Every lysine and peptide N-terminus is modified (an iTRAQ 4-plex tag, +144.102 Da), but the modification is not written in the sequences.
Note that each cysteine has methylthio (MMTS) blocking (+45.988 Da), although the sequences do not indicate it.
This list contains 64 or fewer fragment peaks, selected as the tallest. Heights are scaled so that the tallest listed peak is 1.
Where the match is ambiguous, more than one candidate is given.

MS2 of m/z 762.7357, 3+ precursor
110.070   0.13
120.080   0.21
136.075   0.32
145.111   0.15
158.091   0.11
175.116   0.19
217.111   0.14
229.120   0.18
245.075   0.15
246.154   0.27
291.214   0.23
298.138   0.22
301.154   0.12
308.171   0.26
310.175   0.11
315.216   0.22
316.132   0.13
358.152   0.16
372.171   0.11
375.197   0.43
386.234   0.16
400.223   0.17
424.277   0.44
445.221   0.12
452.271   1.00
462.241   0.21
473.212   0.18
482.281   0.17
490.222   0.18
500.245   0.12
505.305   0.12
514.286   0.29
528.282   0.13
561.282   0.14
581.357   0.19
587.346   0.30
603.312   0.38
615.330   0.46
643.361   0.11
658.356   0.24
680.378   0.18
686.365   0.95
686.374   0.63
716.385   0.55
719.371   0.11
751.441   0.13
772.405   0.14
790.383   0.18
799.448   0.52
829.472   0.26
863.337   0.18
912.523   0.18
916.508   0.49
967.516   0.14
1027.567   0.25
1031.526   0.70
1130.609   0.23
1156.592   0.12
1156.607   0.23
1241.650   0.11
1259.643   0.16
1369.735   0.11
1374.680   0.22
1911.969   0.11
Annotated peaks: 110.070 [Imm-H] | 136.075 [Imm-Y] | 158.091 [y1-17] | 175.116 [y1] | 245.075 [int(DE)] | 246.154 [y2] | 308.171 [b4^2+] | 315.216 [b2] | 375.197 [y3] | 400.223 [b6^2+] | 424.277 [a3] | 452.271 [b3] | 490.222 [y4] | 514.286 [b8^2+] | 603.312 [y5] | 615.330 [b4] | 686.374 [b5] | 716.385 [y6] | 799.448 [b6] | 829.472 [y7] | 912.523 [b7] | 916.508 [y8] | 1027.567 [b8] | 1031.526 [y9] | 1130.609 [y10] | 1156.607 [b9] | 1241.650 [y11-18] | 1259.643 [y11] | 1374.680 [y12]
Possible peptides:
  GLHYAIIDEVDSILIDEAR (firm, 99%)
Modifications: only the fixed ones
Molecular formula: C99[13C]3H164N25[15N]O33
Precursor mass error: -7.5 ppm
Matched intensity: 60%
Backbone bonds with an ion: 17 of 18
From protein: Protein translocase subunit SecA (secA, B5ELD9)
Residues: 202-220

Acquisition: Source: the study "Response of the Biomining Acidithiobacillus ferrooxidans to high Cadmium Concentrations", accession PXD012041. Species: Acidithiobacillus ferrooxidans ATCC 53993. Recorded for this sample: strain: ATCC 53993; material: cells; itraq mix: control (114), adapted to 100 mM CdSO4 (115), 60 min shock in 75 mM CdSO4 (116). The protease here was trypsin. What were the spectra measured on? TripleTOF 5600.